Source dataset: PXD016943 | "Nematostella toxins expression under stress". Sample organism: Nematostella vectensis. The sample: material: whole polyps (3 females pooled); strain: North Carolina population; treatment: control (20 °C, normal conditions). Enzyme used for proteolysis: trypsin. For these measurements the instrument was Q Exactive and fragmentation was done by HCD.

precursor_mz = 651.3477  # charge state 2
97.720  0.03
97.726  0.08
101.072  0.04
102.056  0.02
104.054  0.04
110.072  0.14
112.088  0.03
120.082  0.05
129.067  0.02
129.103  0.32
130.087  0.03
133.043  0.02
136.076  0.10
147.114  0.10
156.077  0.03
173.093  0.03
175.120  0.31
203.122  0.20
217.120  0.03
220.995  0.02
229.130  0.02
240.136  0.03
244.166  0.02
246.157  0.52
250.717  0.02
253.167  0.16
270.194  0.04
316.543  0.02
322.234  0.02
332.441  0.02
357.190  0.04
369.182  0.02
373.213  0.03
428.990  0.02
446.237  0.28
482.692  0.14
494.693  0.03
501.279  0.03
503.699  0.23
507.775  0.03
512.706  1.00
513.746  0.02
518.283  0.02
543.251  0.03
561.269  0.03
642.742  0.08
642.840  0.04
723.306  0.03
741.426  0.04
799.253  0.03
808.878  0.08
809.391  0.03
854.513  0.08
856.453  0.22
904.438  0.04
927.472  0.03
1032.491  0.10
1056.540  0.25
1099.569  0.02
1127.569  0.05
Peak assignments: y1 +R at 175.120, y2 +A at 246.157, y4 +AE at 446.237, y5 +D at 561.269, y8 +TLE at 904.438, y9 +Q at 1032.491, b2 +LR at 270.194, b6 at 741.426, b7 +D at 856.453, b9 +AE at 1056.540, b10 +A at 1127.569, y2-NH3 at 229.130, y3-H2O at 357.190, y5-H2O at 543.251, b2-NH3 at 253.167, parent-NH3(2+) at 642.840, imm Q at 101.072, imm E at 102.056, imm R-NH3 at 112.088
Leading candidate: LRQTLEDAEAR
Match confidence: 99%
Molecular formula: C53H92N18O20
Precursor error: +5.6 ppm
Share of listed intensity explained: 41%
Bond coverage: 6 of 10
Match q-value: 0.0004